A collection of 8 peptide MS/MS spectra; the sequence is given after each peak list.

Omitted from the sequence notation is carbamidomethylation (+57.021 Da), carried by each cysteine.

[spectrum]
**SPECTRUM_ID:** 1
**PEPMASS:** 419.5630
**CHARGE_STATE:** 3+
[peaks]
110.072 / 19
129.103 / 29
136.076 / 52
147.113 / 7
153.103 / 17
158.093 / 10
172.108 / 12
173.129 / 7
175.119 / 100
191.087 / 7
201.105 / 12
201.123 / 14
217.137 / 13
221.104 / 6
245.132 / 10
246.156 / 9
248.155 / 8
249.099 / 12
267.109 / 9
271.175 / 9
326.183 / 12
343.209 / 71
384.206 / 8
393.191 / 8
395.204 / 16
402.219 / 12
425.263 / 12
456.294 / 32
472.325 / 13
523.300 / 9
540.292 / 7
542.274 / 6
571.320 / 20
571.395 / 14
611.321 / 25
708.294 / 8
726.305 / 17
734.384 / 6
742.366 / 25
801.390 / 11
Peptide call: KHASVYDLPAR (prob. 0.99)
Mass error: -0.1 ppm | Protein: Phosphoglycerate kinase (pgk, A0ABY3ZB14)
Fragment annotation: 175.119 (y1) | 343.209 (y3) | 136.076 (imm Y) | 456.294 (y4) | 571.320 (y5) | 110.072 (imm H) | 395.204 (internal HASV) | 172.108 (y3^2+) | 326.183 (y3-17) | 801.390 (b7) | 158.093 (y1-17) | 246.156 (y2) | 523.300 (b5) | 734.384 (y6)

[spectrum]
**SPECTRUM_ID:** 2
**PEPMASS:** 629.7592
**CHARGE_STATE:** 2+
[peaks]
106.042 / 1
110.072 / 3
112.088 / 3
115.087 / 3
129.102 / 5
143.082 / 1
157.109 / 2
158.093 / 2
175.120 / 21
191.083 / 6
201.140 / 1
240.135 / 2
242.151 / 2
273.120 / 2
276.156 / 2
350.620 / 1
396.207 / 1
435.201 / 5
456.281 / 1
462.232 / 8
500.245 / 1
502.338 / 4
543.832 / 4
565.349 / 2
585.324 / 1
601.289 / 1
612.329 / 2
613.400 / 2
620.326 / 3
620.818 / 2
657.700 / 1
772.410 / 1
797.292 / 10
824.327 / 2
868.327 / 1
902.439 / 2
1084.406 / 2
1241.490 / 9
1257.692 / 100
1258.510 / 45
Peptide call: RYDCSDATDR (prob. 0.90)
Mass error: -0.4 ppm | Protein: L-threonylcarbamoyladenylate synthase (ywlC, A0ABY3YY59)
Fragment annotation: 1258.510 (prec) | 175.120 (y1) | 797.292 (b6) | 462.232 (y4) | 435.201 (b3) | 112.088 (imm R-17) | 1084.406 (b9) | 158.093 (y1-17) | 273.120 (y2-17) | 157.109 (y1-18) | 824.327 (y7) | 868.327 (b7)

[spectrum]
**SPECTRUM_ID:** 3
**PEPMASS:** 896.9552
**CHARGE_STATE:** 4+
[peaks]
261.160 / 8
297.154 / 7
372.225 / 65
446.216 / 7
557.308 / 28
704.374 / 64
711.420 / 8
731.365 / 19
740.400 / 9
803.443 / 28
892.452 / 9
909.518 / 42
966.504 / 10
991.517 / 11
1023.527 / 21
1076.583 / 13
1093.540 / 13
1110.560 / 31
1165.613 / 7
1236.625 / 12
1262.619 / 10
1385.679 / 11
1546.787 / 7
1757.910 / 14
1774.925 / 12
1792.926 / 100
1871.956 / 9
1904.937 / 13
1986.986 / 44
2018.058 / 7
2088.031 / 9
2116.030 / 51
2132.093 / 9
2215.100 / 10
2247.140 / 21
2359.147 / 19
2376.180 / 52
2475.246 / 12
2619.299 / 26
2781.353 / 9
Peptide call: FIPNPHWVPELRPYTGLNDEVSGYVFGQPGAK (prob. 0.90)
Mass error: +0.8 ppm | Protein: GlmZ(SRNA)-inactivating NTPase (SRIMR7_31400, A0ABY3ZE02)
Fragment annotation: 372.225 (y4) | 704.374 (y7) | 2376.180 (b20) | 1110.560 (y11) | 803.443 (y8) | 557.308 (y6) | 2619.299 (b23) | 1023.527 (y10) | 2247.140 (b19) | 731.365 (internal PNPHWV) | 2359.147 (b20-17) | 1093.540 (y11-17) | 2475.246 (b21) | 991.517 (b8) | 966.504 (y9) | 892.452 (b7) | 261.160 (b2) | 446.216 (internal PNPH) | 2018.058 (b17)

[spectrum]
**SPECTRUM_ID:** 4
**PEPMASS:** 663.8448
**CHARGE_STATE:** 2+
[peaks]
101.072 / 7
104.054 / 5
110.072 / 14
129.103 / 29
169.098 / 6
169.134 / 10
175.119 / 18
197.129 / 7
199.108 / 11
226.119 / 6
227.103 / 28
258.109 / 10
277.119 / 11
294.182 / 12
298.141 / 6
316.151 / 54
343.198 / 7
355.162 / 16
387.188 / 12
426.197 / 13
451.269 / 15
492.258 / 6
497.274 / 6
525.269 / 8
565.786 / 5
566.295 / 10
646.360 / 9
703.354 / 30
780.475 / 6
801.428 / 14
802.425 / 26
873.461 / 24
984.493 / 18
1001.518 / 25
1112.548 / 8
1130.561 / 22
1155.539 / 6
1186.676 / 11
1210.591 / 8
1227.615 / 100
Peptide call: VPEQAVHDYLR (prob. 0.99)
Mass error: +1.7 ppm | Protein: Helix-turn-helix domain protein (SRIMR7_21420, A0ABY3Z307)
Fragment annotation: 1227.615 (y10) | 703.354 (y5) | 227.103 (internal PE) | 802.425 (y6) | 1001.518 (y8) | 873.461 (y7) | 1130.561 (y9) | 175.119 (y1) | 984.493 (y8-17) | 355.162 (internal PEQ) | 451.269 (y3) | 110.072 (imm H) | 426.197 (internal PEQA) | 199.108 (internal PE-28) | 258.109 (internal EQ) | 566.295 (y4) | 169.134 (a2) | 525.269 (b5) | 1210.591 (y10-17) | 1112.548 (y9-18) | 197.129 (b2) | 101.072 (imm Q) | 497.274 (a5) | 492.258 (y8-18^2+) | 565.786 (y9^2+)

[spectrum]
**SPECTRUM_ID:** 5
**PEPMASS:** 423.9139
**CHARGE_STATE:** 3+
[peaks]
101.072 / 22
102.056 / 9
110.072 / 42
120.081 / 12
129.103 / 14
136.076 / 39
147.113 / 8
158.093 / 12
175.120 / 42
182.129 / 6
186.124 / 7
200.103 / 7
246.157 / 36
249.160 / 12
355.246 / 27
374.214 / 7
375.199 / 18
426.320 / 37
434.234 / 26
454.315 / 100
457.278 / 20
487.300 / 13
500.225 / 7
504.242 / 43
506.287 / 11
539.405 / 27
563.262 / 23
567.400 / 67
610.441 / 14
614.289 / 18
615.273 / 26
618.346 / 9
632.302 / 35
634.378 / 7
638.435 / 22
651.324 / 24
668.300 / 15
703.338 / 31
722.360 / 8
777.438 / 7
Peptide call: RVVVLAQEEAR (prob. 0.99)
Mass error: -0.2 ppm | Protein: ATP-dependent Clp protease ATP-binding subunit ClpC1 (clpC4, A0ABY3Z1N9)
Fragment annotation: 454.315 (b4) | 567.400 (b5) | 504.242 (y4) | 175.120 (y1) | 426.320 (a4) | 246.157 (y2) | 632.302 (y5) | 703.338 (y6) | 355.246 (b3) | 539.405 (a5) | 615.273 (y5-17) | 101.072 (imm Q) | 638.435 (b6) | 375.199 (y3) | 614.289 (y5-18) | 610.441 (a6) | 158.093 (y1-17) | 102.056 (imm E) | 200.103 (internal AQ)

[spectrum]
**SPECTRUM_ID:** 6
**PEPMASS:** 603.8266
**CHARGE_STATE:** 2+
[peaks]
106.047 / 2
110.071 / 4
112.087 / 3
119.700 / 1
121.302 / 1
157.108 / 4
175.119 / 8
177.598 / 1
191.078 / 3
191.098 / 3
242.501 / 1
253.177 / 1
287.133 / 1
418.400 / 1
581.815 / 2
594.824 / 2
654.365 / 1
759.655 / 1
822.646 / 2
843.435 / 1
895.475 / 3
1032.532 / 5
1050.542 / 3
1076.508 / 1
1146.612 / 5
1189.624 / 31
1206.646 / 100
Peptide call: RPNGQTAVAHR (prob. 0.90)
Mass error: +0.7 ppm | Protein: Mycothiol-dependent maleylpyruvate isomerase metal-binding domain-containing protein (SRIMR7_30865, A0ABY3Z9X1)
Fragment annotation: 1206.646 (prec) | 175.119 (y1) | 1032.532 (b10) | 110.071 (imm H) | 157.108 (y1-18) | 1050.542 (y10) | 112.087 (imm R-17) | 895.475 (b9) | 594.824 (prec-18^2+) | 654.365 (y6)

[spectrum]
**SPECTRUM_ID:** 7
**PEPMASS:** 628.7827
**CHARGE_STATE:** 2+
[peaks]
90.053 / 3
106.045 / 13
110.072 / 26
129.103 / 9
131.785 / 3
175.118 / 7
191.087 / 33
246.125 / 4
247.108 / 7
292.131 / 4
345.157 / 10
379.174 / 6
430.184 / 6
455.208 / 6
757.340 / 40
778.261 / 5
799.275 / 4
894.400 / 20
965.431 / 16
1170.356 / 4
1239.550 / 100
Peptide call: QYAHHGVCER (prob. 0.90)
Mass error: -0.6 ppm | Protein: Acetyltransferase (GNAT) family protein (SRIMR7_01950, A0ABY3YSF8)
Fragment annotation: 757.340 (y6) | 110.072 (imm H) | 894.400 (y7) | 965.431 (y8) | 345.157 (b3-18) | 175.118 (y1) | 379.174 (y6^2+) | 292.131 (b2)

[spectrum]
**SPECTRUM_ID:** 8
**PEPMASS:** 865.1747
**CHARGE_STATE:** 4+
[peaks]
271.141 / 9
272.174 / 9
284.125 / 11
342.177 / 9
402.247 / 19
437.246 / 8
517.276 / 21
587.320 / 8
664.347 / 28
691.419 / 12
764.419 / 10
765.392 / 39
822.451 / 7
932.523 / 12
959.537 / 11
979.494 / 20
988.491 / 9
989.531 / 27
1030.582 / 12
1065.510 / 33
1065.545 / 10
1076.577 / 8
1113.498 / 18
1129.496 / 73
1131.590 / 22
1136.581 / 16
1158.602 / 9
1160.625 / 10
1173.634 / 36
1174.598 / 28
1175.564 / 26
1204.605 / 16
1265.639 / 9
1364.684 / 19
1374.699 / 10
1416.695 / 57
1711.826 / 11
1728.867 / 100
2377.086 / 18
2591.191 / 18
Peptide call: GVNAIVLSMHDGAVAGGDFNSGTNPSGPAYELALR (prob. 0.90)
Mass error: -1.0 ppm | Protein: Endonuclease YhcR (yhcR2, A0ABY3ZAI3)
Fragment annotation: 1173.634 (y11) | 989.531 (y9) | 1364.684 (b14) | 932.523 (y8) | 764.419 (y6) | 342.177 (b4) | 1265.639 (b13) | 271.141 (b3) | 437.246 (b5-18) | 1076.577 (y10) | 587.320 (y11^2+)

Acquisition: Sampled organism(s): Streptomyces rimosus subsp. rimosus. The digestion used trypsin. Instrument | Q Exactive HF. Processing: isotope clusters collapsed and converted to charge 1; other peaks left as measured.